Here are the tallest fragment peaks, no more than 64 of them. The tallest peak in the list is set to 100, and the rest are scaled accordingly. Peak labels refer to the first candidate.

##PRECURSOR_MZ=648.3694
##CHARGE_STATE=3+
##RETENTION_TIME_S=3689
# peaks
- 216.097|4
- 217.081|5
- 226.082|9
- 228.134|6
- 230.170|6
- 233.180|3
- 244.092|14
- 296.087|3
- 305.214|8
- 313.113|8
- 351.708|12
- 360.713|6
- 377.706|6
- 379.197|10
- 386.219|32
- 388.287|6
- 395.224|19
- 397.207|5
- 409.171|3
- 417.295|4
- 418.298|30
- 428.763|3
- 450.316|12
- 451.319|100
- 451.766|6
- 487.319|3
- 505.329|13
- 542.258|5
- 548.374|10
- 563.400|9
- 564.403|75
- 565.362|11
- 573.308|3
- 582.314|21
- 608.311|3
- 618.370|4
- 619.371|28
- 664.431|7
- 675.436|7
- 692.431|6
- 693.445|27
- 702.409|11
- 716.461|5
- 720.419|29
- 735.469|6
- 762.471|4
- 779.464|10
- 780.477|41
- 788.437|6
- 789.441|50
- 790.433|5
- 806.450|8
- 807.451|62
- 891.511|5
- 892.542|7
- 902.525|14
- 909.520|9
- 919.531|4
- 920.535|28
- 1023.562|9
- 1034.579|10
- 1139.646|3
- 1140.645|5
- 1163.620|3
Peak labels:
451.319: y1 +K[+304.2071]
564.403: y2 +L
693.445: y3 +E
780.477: y4 +S
909.520: y5 +E
1023.562: y6 +N
418.298: b1 +[+304.2071]-I
505.329: b2 +S
619.371: b3 +N
720.419: b4 +T
807.451: b5 +S
920.535: b6 +L
1034.579: b7 +N
1163.620: b8 +E
675.436: y3-18
762.471: y4-18
891.511: y5-18
487.319: b2-18
702.409: b4-18
789.441: b5-18
902.525: b6-18
892.542: a6
216.097: internal NT
217.081: internal ES
226.082: internal NE-18
228.134: internal LN
244.092: internal NE
305.214: cleaved tag
Peptide call: [+304.2071]-ISNTSLNESELK[+304.2071]
Confidence in the match: 0.99
Modified residues: a TMTpro tag on the N-terminus and a TMTpro tag on K12
Chemical formula: C71[13C]14H145N17[15N]4O29
Backbone bonds with an ion: 11 of 11
Observed mass: 1942.086 Da
Residues whose order the peaks leave open: none

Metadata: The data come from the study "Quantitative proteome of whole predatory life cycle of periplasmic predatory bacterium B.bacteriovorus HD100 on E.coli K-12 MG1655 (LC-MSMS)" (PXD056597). The sample under study is from Bdellovibrio bacteriovorus HD100. The digest was prepared with trypsin. Run on Orbitrap Fusion Lumos.